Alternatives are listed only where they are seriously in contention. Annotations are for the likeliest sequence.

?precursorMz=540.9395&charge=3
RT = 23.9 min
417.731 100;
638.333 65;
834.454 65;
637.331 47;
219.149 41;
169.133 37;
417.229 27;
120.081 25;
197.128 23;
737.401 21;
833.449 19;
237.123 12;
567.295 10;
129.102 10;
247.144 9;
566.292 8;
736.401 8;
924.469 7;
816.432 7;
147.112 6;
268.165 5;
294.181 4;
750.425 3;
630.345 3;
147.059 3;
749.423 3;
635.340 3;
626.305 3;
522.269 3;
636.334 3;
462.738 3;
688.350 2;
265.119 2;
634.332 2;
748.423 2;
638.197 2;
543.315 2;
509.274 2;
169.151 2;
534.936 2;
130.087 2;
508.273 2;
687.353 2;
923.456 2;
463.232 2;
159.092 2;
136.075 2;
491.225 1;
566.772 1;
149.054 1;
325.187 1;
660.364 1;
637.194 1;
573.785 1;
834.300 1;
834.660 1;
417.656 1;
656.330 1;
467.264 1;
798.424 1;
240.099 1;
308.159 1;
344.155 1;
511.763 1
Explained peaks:
ion	m/z
y1 +K	147.11
y2 +F	294.18
y5 +QAY	656.33
y10^2+	626.31
y1-18	129.10
y1-17	130.09
y9-18^2+	566.77
b2-17	240.10
b10-18^2+	573.79
precursor-18^3+	534.94
F immonium	120.08
Y immonium	136.08
ID: QQITEEHVQAYFK, probability 90%
Chemical formula: C73H109N19O23
Organism: Akkermansia muciniphila
Measured neutral mass: 1619.797 Da
Residues the ladder does not order: Q1-I3, T4-V8, Q9-Y11
Likely interfering peptide: FVPVAGGSAFK (2+, m/z 540.30): b2 247.14, y5 509.27, y6 566.29, y7 637.33, y8 736.40, y9 833.45

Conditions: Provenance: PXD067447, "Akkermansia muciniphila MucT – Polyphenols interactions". Source species: Akkermansia muciniphila ATCC BAA-835. Sample details: strain: MucT (ATCC BAA-835); material: cells; medium: basal medium; treatment: vehicle control; time: 12 h. Protein cleavage by trypsin. Instrument: Orbitrap Exploris 480 (fragmentation by HCD).